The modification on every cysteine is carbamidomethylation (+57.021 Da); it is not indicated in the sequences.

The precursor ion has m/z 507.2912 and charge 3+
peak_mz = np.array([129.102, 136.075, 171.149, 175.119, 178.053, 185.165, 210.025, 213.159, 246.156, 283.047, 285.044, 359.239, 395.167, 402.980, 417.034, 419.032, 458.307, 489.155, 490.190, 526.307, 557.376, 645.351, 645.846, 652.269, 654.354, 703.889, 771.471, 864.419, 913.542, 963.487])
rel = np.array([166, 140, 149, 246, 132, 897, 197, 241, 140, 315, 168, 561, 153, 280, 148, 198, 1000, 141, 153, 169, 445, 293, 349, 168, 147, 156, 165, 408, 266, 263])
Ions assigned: 175.119 is y(1)+ +R; 246.156 is y(2)+ +A; 359.239 is y(3)+ +L; 458.307 is y(4)+ +V; 557.376 is y(5)+ +V; 771.471 is y(7)+ +DV; 913.542 is y(9)+ +AA; 654.354 is y(12)++ +QEH; 703.889 is y(13)++ +V; 213.159 is b(2)+ +LV; 864.419 is b(8)+; 963.487 is b(9)+ +V; 645.351 is y(12)-H2O++; 645.846 is y(12)-NH3++; 185.165 is a(2)+; 395.167 is QEH internal
Possible peptides:
1. LVQEHAADVVVLAR, firm
PTMs: none
Elemental formula: C67H114N20O20
Mass error: -0.0 ppm
Matched intensity: 69%
Backbone bonds with an ion: 10 of 13
Precursor neutral mass: 1518.852 Da
Order not fixed by the main ion series: Q3-H5

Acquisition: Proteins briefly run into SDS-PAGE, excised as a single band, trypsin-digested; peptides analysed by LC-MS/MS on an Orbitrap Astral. The sample: material: biological traces on historical clothing; extract: SDS-PAGE single band, trypsin digest. The proteins had been digested by trypsin. Acquired on Orbitrap Astral.